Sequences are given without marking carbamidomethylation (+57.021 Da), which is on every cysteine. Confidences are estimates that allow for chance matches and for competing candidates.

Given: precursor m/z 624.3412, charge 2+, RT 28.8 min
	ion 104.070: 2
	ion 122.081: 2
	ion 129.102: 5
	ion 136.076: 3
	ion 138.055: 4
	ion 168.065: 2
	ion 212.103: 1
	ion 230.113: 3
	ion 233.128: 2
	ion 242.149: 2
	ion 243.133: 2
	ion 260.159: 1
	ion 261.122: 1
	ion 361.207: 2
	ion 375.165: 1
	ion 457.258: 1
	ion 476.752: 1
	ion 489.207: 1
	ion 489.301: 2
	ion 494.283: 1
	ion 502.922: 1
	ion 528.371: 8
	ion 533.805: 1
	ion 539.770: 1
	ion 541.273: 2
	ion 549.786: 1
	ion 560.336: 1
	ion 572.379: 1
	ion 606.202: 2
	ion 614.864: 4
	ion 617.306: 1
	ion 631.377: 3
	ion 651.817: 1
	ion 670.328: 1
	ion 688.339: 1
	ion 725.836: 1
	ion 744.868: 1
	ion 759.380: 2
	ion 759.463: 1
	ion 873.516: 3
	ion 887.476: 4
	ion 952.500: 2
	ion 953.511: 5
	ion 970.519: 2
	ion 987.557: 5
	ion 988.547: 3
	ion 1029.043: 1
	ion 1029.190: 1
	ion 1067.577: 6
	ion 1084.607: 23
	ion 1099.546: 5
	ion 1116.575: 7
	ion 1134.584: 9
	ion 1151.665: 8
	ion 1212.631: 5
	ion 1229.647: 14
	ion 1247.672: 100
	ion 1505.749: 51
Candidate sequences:
1) YPNNKAAKTQL, 99%
Calculated mass: 1246.6670 Da
Precursor error: +0.7 ppm
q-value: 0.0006
From protein: Peptidyl-prolyl cis-trans isomerase FKBP4 (FKBP4, Q02790)
Neutral mass: 1246.668 Da
Fragment assignments: immonium Y 136.08; a2 233.13; y2-H2O 242.15; y2-NH3 243.13; y2 260.16; b2 261.12; y3 361.21; b3 375.17; b4 489.21; y4 489.30; y9^2 494.28; y10-H2O^2 533.81; b10-H2O^2 549.79; y5 560.34; b5 617.31; y6 631.38; b6-H2O 670.33; b6 688.34; b7 759.38; y7 759.46; y8 873.52; b8 887.48; b9-H2O 970.52; y9 987.56; y10-NH3 1067.58; y10 1084.61; b10-NH3 1099.55; b10 1116.58; prec 1247.67

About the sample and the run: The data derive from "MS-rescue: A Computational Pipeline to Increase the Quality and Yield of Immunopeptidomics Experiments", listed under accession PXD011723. The analysed material came from Homo sapiens. These peptides were analyzed without prior protease digestion. Measured on Orbitrap Fusion Lumos.